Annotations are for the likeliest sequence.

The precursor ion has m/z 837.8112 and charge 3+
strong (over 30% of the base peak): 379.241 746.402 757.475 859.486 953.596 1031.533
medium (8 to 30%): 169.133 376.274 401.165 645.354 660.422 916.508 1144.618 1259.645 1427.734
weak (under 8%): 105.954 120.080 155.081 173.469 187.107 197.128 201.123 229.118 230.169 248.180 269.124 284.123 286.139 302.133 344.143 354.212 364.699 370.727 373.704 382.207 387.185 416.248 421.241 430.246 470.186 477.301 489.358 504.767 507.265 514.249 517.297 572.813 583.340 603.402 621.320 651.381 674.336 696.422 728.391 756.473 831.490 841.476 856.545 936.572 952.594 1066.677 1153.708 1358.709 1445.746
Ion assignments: 376.274 (y1); 489.358 (y2); 603.402 (y3); 660.422 (y4); 757.475 (y5); 379.241 (y5++); 856.545 (y6); 953.596 (y7); 477.301 (y7++); 1066.677 (y8); 1153.708 (y9); 416.248 (b1); 517.297 (b2); 645.354 (b3); 746.402 (b4); 859.486 (b5); 916.508 (b6); 1031.533 (b7); 1144.618 (b8); 1259.645 (b9); 1358.709 (b10); 1445.746 (b11); 370.727 (y5-NH3++); 936.572 (y7-NH3); 728.391 (b4-H2O); 841.476 (b5-H2O); 1427.734 (b11-H2O); 831.490 (a5); 155.081 (int PG); 169.133 (int PV-CO); 187.107 (int VS); 197.128 (int PV); 201.123 (int SI); 229.118 (int DL); 269.124 (int PGN); 284.123 (int DVS-H2O); 286.139 (int IGD); 302.133 (int DVS); 344.143 (int DLD); 382.207 (int PGNI); 387.185 (int TIGD); 401.165 (int GDLD); 230.169 (cleaved tag)
Sequence: (+229.16)-WTQTIGDLDVSIPVPGNIK(+229.16) 0.99
Modifications: a TMT 6/10/11-plex tag on the N-terminus and a TMT 6/10/11-plex tag on K19
Elemental formula: C109[13C]8H189N25[15N]2O33
Calculated monoisotopic mass: 2510.4150 Da
Precursor error: -1.3 ppm
Protein's organism: Chaetomium thermophilum
Neutral mass: 2510.412 Da
Order taken from the database: none

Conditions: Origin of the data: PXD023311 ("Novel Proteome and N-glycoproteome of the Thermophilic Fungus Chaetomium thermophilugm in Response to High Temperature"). Sample species: Thermochaetoides thermophila. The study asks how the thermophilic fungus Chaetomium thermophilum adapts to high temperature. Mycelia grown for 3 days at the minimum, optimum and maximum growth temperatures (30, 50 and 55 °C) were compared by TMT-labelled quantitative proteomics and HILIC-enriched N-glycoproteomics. Sample conditions: strain: CGMCC 3.17990; material: mycelium; medium: CCM medium; time: 3 days growth; temperature: 30, 50 and 55 °C mixed in one TMT set; fraction: 14. The proteins underwent trypsin digestion. For these measurements the instrument was Q Exactive Plus and fragmentation was done by HCD.